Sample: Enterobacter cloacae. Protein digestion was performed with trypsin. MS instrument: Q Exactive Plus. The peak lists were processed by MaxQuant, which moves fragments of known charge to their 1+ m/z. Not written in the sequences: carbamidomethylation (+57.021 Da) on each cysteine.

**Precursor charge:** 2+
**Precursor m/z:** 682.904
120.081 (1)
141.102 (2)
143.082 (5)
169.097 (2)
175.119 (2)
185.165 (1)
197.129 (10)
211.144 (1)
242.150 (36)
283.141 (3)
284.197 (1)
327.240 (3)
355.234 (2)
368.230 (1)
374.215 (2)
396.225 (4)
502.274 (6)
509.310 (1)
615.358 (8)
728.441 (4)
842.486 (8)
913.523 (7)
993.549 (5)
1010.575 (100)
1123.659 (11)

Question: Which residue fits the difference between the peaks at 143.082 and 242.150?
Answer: Observed difference: 99.068. Matching residue: valine (V). Residue mass: 99.068.

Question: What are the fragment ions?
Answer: y1 +R 175.119, y3 +AQ 374.215, y4 +Q 502.274, y5 +I 615.358, y6 +L 728.441, y7 +N 842.486, y8 +A 913.523, y9 +P 1010.575, y10 +L 1123.659, b2 +AA 143.082, b3 +V 242.150, b4 +L 355.234, y9-NH3 993.549, a4 327.240, int(PA-CO) 141.102, int(PA) 169.097, int(LP) 211.144, int(PAN) 283.141, int(AVL) 284.197, int(LPAN) 396.225, int(PANLI) 509.310

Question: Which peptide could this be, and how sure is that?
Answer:
  AAVLPANLIQAQR (99%)